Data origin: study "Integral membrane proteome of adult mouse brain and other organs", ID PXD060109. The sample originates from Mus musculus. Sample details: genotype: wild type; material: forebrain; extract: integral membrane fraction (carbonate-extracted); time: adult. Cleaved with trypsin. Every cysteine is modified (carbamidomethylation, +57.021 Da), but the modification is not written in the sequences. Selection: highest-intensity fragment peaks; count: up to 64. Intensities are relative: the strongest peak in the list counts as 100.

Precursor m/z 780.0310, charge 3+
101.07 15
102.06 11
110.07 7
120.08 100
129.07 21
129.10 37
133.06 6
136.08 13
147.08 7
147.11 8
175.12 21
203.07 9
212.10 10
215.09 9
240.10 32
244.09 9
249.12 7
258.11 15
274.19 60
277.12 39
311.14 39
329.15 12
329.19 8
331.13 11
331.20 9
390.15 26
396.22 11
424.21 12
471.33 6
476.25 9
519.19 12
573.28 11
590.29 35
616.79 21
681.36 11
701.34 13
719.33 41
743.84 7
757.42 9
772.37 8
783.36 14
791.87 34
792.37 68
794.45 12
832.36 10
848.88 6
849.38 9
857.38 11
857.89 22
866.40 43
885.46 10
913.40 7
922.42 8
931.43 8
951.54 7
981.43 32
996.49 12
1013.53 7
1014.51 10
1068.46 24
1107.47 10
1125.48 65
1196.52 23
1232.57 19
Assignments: 175.12 y1, 274.19 y2, 476.25 y4, 590.29 y5, 719.33 y6, 866.40 y7, 981.43 y8, 1068.46 y9, 1125.48 y10, 1196.52 y11, 258.11 b2, 329.15 b3, 1014.51 b9, 849.38 y7-NH3, 1107.47 y10-H2O, 240.10 b2-H2O, 311.14 b3-H2O, 681.36 b6-H2O, 794.45 b7-H2O, 996.49 b9-H2O, 102.06 a1, 129.07 int AG, 203.07 int SD, 244.09 int DQ, 249.12 int FE-CO, 277.12 int FE, 331.13 int SDQ, 101.07 immonium Q, 120.08 immonium F
Candidate: EQALKELSDQAGSDFENSDVR - 99%
Calculated mass: 2337.0721 Da; Precursor mass error: -0.4 ppm; Share of listed intensity explained: 61%; Bond coverage: 13 of 20; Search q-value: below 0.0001; Species: Mus musculus; Neutral mass: 2337.071 Da; Order taken from the database: E1-Q2, L4-D9, S18-D19